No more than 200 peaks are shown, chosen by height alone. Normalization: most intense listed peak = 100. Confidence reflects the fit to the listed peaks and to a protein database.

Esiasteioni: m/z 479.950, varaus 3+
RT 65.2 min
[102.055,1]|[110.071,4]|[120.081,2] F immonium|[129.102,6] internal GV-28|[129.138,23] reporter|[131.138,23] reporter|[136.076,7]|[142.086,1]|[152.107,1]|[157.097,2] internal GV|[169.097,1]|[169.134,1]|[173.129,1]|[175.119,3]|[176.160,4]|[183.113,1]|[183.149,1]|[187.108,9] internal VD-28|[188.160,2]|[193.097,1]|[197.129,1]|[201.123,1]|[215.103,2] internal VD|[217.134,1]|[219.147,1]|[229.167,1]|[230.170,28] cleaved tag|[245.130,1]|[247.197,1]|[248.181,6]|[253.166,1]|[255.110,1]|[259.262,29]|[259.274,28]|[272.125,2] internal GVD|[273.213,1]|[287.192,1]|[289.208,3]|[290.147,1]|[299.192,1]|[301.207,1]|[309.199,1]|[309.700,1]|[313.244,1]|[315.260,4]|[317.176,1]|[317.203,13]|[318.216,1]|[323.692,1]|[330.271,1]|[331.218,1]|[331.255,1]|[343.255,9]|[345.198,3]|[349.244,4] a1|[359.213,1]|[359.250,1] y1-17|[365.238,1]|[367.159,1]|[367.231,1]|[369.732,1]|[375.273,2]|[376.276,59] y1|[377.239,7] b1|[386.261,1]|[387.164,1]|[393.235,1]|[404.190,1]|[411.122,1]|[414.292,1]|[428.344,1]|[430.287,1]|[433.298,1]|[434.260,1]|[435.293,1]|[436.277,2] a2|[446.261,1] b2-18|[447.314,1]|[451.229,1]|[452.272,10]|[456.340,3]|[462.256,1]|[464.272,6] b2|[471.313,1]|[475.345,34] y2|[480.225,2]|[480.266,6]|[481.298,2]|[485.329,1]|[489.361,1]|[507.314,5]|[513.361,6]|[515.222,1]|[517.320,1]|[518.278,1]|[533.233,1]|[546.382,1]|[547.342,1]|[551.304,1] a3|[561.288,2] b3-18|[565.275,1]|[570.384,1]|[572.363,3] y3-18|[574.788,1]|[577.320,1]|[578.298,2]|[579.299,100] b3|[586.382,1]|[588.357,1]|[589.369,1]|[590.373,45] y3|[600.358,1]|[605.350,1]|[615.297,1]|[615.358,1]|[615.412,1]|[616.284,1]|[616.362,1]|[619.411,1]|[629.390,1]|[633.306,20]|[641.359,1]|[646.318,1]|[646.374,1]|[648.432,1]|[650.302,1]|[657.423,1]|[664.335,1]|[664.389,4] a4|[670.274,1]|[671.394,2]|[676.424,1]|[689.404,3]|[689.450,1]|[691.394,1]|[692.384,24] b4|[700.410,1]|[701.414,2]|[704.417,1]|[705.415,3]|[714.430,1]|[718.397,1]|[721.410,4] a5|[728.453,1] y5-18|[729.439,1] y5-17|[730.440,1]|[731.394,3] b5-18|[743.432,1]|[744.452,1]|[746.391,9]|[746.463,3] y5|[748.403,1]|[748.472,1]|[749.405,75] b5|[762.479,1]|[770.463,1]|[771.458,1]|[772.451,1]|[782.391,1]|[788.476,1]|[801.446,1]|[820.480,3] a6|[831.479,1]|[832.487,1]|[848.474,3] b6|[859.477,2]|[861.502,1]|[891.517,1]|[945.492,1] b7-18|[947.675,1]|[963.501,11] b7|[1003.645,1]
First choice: [TMT6plex]-FSDLGVDVK[TMT6plex]
Probability: 99%
Runners-up: none found
Modifications: a TMT 6/10/11-plex tag on the N-terminus and a TMT 6/10/11-plex tag on K9 | Matched intensity: 66% | Cleavages seen: 8 of 8 | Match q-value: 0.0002 | Protein match: Uncharacterized protein YqjE (yqjE, P54542) | Protein positions: 35-43 | Species: Bacillus subtilis | Precursor neutral mass: 1436.828 Da

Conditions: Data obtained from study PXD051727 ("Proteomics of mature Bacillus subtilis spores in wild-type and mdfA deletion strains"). Taxonomy: Bacillus subtilis PY79. Conditions of this sample: strain: PY79; material: mature spores; extract: high pH reversed-phase peptide fraction; fraction: 4. enzyme=trypsin. Measurements were performed with Orbitrap Fusion as the instrument.